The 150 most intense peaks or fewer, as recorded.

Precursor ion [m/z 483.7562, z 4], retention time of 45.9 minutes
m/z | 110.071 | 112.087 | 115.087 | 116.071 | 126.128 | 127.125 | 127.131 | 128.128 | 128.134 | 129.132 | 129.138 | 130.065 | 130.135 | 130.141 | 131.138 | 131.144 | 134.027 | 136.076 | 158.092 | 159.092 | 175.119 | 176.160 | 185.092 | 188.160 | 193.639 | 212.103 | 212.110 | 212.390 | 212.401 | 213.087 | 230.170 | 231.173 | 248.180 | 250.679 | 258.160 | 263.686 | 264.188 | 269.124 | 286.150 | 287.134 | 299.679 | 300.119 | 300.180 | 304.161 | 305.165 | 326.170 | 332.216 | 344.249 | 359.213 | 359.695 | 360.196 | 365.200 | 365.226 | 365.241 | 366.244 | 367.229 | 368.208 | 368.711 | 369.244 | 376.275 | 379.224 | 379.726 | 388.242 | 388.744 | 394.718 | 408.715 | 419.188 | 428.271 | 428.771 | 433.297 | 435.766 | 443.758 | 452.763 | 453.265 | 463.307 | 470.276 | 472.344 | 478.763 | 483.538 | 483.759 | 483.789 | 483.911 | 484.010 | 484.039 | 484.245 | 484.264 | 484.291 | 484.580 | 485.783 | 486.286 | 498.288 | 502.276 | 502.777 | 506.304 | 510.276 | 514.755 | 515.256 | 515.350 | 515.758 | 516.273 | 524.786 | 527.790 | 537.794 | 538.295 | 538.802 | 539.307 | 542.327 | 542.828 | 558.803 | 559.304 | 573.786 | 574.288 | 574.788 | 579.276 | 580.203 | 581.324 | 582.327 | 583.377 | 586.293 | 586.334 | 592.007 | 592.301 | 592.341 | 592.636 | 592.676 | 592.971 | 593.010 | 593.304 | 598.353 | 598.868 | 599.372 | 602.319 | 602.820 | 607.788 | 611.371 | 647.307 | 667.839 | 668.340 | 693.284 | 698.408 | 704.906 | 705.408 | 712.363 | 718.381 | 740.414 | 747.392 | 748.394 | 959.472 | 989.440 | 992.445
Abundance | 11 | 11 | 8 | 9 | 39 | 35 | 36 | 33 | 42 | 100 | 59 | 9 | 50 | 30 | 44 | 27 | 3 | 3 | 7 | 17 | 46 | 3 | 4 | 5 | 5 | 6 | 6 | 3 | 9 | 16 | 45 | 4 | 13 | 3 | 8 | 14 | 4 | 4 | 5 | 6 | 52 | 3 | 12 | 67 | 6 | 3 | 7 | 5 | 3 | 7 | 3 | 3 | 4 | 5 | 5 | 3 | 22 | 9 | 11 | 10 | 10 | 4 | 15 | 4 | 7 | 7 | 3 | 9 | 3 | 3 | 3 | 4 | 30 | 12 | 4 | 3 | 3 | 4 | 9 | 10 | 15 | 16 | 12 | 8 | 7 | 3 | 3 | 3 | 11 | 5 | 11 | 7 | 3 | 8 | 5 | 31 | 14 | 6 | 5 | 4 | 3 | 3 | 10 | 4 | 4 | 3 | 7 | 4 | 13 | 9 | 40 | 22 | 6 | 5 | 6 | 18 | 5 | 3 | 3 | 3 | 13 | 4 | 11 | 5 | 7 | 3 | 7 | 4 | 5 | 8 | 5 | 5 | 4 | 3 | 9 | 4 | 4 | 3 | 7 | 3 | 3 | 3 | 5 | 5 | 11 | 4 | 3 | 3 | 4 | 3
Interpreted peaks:
175.119  y1+ +R
388.242  y4++ +GWK(tmt)
452.763  y5++ +E
510.276  y6++ +D
558.803  y7++ +P
602.319  y8++ +S
667.839  y9++ +M
193.639  b1++ +(tmt)-R
598.353  b3+ +PD
299.679  b3++
365.200  b4++ +M
408.715  b5++ +S
514.755  b7++ +PD
579.276  b8++ +E
607.788  b9++ +G
158.092  y1-NH3+
515.350  y2-NH3+
443.758  y5-H2O++
581.324  b3-NH3+
712.363  b4-NH3+
483.759  precursor++++
300.119  int(SPD)
112.087  imm. R-NH3
159.092  imm. W
230.170  intact tag
126.128  reporter ion
127.125  reporter ion
127.131  reporter ion
128.128  reporter ion
128.134  reporter ion
129.132  reporter ion
129.138  reporter ion
130.135  reporter ion
130.141  reporter ion
131.138  reporter ion
131.144  reporter ion
231.173  intact tag 13C
300.180  b3++ 13C
388.744  y4++ 13C
453.265  y5++ 13C
484.010  precursor++++ 13C
484.264  precursor++++ 13C2
515.256  b7++ 13C
515.758  b7++ 13C2
559.304  y7++ 13C
582.327  b3-NH3+ 13C
602.820  y8++ 13C
668.340  y9++ 13C
Sequences that fit: {"(tmt)-RPDMSPDEGWK(tmt)R": "99%"}
Molecular formula: C78[13C]8H136N22[15N]2O24S | Monoisotopic mass: 1931.0089 Da | Error: -6.8 ppm | Bond coverage: 9 of 11 | From protein: Titin (TTN, A0A5F5PKC5) | Residues: 19429-19440 | Protein's organism: Equus caballus | Precursor neutral mass: 1930.996 Da

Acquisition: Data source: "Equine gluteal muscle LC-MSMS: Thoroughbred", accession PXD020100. Source organism: Equus caballus. The sample: strain: Thoroughbred; material: gluteus medius muscle; mixed groups: 5 RER-susceptible and 5 control horses in one TMT11 multiplex. The proteins had been digested by trypsin. For these measurements the instrument was Q Exactive HF.